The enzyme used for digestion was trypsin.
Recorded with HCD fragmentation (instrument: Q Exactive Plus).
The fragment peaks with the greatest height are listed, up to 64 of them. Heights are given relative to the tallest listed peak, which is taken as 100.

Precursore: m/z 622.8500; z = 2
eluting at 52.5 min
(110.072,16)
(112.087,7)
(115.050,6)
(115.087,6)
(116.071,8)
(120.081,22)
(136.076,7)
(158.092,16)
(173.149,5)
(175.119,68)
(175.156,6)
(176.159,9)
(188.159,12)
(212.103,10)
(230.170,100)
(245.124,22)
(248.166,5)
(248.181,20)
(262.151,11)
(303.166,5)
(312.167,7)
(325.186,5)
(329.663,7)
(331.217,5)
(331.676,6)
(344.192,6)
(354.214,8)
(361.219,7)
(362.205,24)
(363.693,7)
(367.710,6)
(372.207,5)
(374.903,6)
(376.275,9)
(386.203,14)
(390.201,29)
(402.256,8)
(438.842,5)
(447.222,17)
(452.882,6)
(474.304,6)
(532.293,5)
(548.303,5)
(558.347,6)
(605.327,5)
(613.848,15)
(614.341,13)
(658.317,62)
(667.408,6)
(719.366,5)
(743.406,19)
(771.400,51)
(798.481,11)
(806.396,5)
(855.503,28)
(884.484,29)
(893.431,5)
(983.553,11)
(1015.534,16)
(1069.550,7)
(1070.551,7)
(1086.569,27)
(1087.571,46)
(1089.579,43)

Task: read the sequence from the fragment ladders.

The precursor appears at m/z 622.8500 with charge 2+; its neutral mass is 1243.685 Da.

Reading the y ions from the C-terminus, with water plus a proton (19.018) as the start:
y1 175.119: +156.101 = R
y2 262.151: +87.032 = S
y3 361.219: +99.068 = V
y4 474.304: +113.085 = L/I
y 798.481: +324.177 = a gap, not read here
y 855.503: +57.022 = G
Interval from the last y ion to the full peptide (MH+): 389.19 = C(+57.02) with the terminal +229.16

Here is the b series, read from the N-terminus and starting from a proton (1.007):
b1 390.201: +389.194 = C(+57.02) with the terminal +229.16
b2 447.222: +57.021 = G
b4 658.317: +211.095 = a mass that would fit N + P
b5 771.400: +113.083 = L/I
b6 884.484: +113.084 = L/I
b7 983.553: +99.069 = V
What remains between the final b ion and the whole peptide (MH+, less water)? 243.13 = a mass that would fit R + S

Together the steps give (tmt)-C(cam)G(211.095 Da)LLVSR, with each open stretch written as its mass. Leu and Ile weigh the same, so both are written L.

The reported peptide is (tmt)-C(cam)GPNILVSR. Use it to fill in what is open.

Gap 211.095 -> PN (211.096)
Peptide mass: 1243.691 Da (calculated).

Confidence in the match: 99%
Fragment ions: 175.119 = y1, 262.151 = y2, 361.219 = y3, 474.304 = y4, 798.481 = y7, 855.503 = y8, 390.201 = b1, 447.222 = b2, 658.317 = b4, 771.400 = b5, 884.484 = b6, 983.553 = b7, 158.092 = y1-NH3, 245.124 = y2-NH3, 344.192 = y3-NH3, 362.205 = a1, 743.406 = a5, 613.848 = parent-H2O^2, 614.341 = parent-NH3^2, 212.103 = int. PN, 325.186 = int. PNI, 112.087 = immonium R-NH3, 230.170 = tag ion